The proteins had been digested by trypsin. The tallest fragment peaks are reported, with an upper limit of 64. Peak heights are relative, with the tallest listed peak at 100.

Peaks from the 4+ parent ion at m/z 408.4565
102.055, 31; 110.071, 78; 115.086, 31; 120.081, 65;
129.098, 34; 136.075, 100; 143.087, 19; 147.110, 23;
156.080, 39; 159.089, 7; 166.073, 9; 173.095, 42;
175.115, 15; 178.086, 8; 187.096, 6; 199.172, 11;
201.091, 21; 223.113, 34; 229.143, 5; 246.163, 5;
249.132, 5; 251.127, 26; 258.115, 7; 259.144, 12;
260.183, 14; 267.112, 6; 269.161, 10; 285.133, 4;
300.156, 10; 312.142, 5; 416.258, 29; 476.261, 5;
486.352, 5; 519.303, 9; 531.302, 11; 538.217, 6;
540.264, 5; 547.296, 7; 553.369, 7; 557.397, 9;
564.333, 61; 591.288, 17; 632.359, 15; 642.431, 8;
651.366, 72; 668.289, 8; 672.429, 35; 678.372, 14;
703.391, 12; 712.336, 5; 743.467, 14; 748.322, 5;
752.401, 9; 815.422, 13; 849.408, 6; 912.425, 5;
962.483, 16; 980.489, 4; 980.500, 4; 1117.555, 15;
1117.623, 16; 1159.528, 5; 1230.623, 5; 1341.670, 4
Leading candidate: AEAEIHEGFQHLLH
Match confidence: moderate
Precursor neutral mass: 1629.797 Da
Annotated peaks: imm E (102.06) | imm H (110.07) | imm F (120.08) | y1+ (156.08) | a2+ (173.10) | b2+ (201.09) | y2+ (269.16) | y4+ (519.30) | y8-H2O+ (962.48) | y8+ (980.50) | y9+ (1117.56) | y10+ (1230.62) | y11-H2O+ (1341.67)